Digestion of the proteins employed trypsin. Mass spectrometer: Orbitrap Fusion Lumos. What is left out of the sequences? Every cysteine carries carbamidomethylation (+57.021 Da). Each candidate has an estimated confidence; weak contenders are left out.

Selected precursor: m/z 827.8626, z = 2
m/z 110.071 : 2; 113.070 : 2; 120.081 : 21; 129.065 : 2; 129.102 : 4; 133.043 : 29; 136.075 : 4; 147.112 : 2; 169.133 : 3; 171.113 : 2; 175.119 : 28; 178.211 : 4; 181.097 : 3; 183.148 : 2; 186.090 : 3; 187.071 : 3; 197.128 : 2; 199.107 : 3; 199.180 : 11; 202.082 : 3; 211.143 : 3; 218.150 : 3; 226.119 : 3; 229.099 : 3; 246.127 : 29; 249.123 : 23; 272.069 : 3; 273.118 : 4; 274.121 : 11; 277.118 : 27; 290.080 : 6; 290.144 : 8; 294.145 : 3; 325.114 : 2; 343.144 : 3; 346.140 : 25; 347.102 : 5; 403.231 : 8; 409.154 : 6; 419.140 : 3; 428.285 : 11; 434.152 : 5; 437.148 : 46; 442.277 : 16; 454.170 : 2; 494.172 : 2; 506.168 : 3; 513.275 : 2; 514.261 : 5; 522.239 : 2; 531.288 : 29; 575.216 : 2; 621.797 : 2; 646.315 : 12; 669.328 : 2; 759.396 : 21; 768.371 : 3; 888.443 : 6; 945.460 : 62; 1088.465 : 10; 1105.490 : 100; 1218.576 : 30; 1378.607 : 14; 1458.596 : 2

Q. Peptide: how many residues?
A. Number of residues: 13.

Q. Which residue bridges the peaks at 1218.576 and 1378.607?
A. Difference 160.031, in line with cysteine (C) with carbamidomethylation (residue mass 160.031).

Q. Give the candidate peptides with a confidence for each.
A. FECICGELDQIDR (0.99)

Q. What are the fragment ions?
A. imm. F at 120.081; imm. C(cam) at 133.043; y_1 at 175.119; int(GE) at 187.071; int(CI-CO) at 246.127; a_2 at 249.123; int(EC-H2O) at 272.069; y_2-NH3 at 273.118; int(CI) at 274.121; b_2 at 277.118; int(EC) at 290.080; y_2 at 290.144; int(CGE) at 347.102; y_3 at 403.231; a_3 at 409.154; b_3-H2O at 419.140; int(CIC) at 434.152; b_3 at 437.148; y_4-H2O at 513.275; y_4-NH3 at 514.261; y_4 at 531.288; y_5 at 646.315; y_6 at 759.396; y_7 at 888.443; y_8 at 945.460; y_9-NH3 at 1088.465; y_9 at 1105.490; y_10 at 1218.576; y_11 at 1378.607

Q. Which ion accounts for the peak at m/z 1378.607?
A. Peak m/z 1378.607 -> y_11: the last 11 residues (CICGELDQIDR), charge 1+.